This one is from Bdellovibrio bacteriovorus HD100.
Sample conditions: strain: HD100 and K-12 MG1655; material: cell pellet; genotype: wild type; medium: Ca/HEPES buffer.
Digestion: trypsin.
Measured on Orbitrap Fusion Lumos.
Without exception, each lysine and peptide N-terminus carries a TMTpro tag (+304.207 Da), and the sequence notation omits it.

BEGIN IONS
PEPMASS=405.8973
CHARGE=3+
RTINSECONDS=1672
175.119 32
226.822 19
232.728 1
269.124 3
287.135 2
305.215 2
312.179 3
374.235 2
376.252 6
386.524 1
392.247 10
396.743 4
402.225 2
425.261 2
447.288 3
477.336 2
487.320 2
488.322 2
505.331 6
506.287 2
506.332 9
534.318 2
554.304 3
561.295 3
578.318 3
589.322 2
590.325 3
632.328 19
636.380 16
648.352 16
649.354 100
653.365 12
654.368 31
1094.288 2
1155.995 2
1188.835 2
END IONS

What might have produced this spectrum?
AASQELHR - high, 99%

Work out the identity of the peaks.
175.119 is y1, 312.179 is y2, 425.261 is y3, 554.304 is y4, 376.252 is b1, 447.288 is b2, 534.318 is b3, 305.215 is tag ion